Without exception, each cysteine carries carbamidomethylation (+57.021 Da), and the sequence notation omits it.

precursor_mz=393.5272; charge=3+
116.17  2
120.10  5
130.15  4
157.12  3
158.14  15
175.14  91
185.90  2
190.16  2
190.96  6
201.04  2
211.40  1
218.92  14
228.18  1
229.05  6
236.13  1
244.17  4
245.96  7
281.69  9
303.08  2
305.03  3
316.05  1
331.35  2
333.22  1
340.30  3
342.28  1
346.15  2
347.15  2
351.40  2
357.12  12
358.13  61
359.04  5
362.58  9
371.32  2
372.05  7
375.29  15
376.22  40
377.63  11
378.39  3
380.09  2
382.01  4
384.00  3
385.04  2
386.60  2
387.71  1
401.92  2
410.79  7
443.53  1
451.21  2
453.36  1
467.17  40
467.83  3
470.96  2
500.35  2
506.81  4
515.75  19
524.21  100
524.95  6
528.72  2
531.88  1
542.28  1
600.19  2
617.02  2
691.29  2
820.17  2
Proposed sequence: MNLEEMKQR
Posterior probability: 0.99
Alternative assignments: none
PTMs: none
Theoretical neutral mass: 1177.5584 Da
Intensity explained: 52%
Bonds covered: 6 of 8
Species: Trichococcus patagoniensis
Residues whose order the peaks leave open: M6-Q8
Interpreted peaks: y8++ 524.21 | y1 175.14 | y7++ 467.17 | y8-NH3++ or y8-H2O++ 515.75 | y1-NH3 158.14 | y4++ 281.69 | y6++ 410.79 | b2 245.96 | b2-NH3 229.05 | y5++ 346.15 | y6 820.17 | b5-NH3 600.19

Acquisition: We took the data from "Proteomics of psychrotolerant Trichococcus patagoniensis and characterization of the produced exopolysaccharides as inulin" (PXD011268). Sample origin: Trichococcus patagoniensis. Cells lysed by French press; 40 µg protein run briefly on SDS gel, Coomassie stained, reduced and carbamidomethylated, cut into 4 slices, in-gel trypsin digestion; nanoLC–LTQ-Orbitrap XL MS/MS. Cleavage enzyme: trypsin. Fragmentation was carried out by CID. Low-resolution MS/MS; allow 0.5 m/z on fragment masses.